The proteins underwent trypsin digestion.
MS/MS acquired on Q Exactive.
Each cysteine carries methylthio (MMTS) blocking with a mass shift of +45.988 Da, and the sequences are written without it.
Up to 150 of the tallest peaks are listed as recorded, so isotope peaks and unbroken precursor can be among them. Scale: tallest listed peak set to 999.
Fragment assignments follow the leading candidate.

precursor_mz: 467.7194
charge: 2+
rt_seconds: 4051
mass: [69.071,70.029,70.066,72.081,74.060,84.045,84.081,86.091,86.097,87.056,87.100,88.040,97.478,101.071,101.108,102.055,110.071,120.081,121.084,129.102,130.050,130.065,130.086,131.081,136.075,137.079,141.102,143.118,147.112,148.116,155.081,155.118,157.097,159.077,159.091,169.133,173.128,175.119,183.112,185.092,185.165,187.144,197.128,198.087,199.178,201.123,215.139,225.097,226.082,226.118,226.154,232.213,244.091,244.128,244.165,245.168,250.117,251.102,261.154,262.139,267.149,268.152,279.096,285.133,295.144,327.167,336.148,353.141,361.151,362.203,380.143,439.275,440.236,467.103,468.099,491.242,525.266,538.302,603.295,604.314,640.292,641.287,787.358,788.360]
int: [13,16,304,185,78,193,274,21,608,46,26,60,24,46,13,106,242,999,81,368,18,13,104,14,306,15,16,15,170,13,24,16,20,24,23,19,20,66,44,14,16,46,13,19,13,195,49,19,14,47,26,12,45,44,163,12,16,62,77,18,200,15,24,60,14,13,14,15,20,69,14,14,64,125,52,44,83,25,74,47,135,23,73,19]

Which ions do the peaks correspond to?
74.06 -> imm. T, 84.08 -> imm. K-NH3, 87.06 -> imm. N, 88.04 -> imm. D, 101.11 -> imm. K, 120.08 -> imm. F, 121.08 -> imm. F 13C, 129.10 -> y1-H2O+, 130.09 -> y1-NH3+, 136.08 -> imm. Y, 137.08 -> imm. Y 13C, 147.11 -> y1+, 148.12 -> y1+ 13C, 244.13 -> y2-NH3+, 261.15 -> y2+, 267.15 -> a2+, 268.15 -> a2+ 13C, 295.14 -> b2+, 362.20 -> y3+, 380.14 -> internal-DYT, 525.27 -> y4+, 640.29 -> y5+, 787.36 -> y6+, 788.36 -> y6+ 13C

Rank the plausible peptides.
FFDYTNK
Estimated probability: 99%